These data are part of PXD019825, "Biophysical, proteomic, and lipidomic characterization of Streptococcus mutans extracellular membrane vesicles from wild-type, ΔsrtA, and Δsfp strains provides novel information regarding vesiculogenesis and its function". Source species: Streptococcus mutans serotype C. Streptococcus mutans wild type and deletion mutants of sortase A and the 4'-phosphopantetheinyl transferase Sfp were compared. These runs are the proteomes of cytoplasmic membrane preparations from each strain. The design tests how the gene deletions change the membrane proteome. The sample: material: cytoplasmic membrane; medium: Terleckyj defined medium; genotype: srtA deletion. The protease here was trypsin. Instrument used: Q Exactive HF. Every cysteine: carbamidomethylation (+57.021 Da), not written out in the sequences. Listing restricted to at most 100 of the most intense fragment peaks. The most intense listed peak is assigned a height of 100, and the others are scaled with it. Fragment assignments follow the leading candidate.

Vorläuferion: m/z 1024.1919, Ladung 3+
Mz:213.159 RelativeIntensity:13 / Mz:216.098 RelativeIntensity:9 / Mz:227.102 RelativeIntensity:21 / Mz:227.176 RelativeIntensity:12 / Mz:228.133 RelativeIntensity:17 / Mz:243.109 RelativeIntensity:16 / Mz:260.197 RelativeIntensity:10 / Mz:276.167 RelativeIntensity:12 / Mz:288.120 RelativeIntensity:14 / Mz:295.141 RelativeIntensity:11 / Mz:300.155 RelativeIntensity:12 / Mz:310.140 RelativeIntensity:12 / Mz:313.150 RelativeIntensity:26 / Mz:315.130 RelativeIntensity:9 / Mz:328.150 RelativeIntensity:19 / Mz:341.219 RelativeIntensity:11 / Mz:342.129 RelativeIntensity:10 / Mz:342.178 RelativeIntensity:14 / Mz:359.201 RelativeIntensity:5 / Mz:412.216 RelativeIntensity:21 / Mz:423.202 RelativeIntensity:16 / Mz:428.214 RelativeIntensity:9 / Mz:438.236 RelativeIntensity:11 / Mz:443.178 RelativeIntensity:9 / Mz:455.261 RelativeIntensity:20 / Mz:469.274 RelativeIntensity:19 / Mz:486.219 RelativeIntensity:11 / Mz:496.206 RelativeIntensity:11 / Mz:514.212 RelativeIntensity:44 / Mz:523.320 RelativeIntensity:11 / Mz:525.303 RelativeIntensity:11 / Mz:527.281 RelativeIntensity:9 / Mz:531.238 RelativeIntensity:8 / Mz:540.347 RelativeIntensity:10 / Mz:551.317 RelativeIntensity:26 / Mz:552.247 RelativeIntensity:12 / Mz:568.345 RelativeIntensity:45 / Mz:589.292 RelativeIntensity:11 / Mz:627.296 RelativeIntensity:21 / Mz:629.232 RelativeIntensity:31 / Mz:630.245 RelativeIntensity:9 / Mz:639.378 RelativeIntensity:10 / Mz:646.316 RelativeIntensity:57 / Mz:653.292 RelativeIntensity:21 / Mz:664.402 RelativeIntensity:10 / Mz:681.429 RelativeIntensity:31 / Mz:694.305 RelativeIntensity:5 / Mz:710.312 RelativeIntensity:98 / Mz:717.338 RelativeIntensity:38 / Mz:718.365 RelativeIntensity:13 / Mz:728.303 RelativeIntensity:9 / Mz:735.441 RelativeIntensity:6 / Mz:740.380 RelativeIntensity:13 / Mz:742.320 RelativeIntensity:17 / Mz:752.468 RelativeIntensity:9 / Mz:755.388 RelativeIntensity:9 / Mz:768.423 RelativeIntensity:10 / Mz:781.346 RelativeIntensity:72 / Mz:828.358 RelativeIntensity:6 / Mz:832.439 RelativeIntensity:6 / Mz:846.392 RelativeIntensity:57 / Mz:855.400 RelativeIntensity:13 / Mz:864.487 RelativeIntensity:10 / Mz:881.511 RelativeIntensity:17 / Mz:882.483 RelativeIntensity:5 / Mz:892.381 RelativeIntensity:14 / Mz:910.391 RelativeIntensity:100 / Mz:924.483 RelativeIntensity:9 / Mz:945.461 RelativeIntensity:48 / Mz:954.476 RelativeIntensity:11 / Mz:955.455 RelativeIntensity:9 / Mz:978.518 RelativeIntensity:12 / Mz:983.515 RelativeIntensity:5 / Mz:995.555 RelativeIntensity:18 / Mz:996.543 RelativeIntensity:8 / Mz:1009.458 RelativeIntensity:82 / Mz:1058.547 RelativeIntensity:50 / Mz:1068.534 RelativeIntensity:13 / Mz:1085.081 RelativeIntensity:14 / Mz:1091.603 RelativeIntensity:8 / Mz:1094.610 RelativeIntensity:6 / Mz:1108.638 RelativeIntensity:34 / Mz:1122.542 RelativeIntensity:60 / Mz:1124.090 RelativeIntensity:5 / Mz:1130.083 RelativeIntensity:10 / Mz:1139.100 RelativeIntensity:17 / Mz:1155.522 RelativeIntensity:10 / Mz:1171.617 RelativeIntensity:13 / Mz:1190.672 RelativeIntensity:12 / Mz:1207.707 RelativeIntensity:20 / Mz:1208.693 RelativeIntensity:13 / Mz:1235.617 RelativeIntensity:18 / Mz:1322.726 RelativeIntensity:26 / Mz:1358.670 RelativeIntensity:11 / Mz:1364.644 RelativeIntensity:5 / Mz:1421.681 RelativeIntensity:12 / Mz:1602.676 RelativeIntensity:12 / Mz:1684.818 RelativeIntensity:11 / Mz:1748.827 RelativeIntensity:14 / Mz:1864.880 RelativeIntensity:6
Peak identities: y2 +TR 276.167 | y3 +M(ox) 423.202 | y4 +E 552.247 | y5 +T 653.292 | y6 +G 710.312 | y7 +A 781.346 | y8 +E 910.391 | y9 +V 1009.458 | y10 +L 1122.542 | y11 +I 1235.617 | y13 +GE 1421.681 | y16 +PET 1748.827 | b2 +LL 227.176 | b3 +N 341.219 | b4 +Q 469.274 | b5 +V 568.345 | b6 +I 681.429 | b7 +A 752.468 | b8 +E 881.511 | b9 +N 995.555 | b10 +L 1108.638 | b11 +V 1207.707 | b12 +D 1322.726 | y3-CH4SO 359.201 | y5-CH4SO 589.292 | y6-CH4SO 646.316 | y8-CH4SO 846.392 | y8-H2O 892.381 | y9-CH4SO 945.461 | y10-CH4SO 1058.547 | b5-NH3 551.317 | b6-NH3 664.402 | b7-NH3 735.441 | b8-NH3 864.487 | b9-NH3 978.518 | b10-NH3 1091.603 | b11-NH3 1190.672 | a5 540.347 | internal VI 213.159 | internal PE 227.102 | internal LN 228.133 | internal NQ 243.109 | internal ETG 288.120 | internal GEI 300.155 | internal PET-H2O 310.140 | internal AEN 315.130 | internal PET 328.150 | internal DPE 342.129 | internal NQV 342.178 | internal IAEN 428.214 | internal DPET 443.178 | internal LNQV 455.261 | internal PETGE 514.212 | internal PETGEI 627.296
Proposed sequence: LLNQVIAENLVDPETGEILVEAGTEM(ox)TR, probability 99%
Mods: oxidation on M26; Calculated mass: 3069.5540 Da; Backbone bonds with an ion: 22 of 27; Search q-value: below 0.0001; Protein's organism: Streptococcus mutans; Observed mass: 3069.554 Da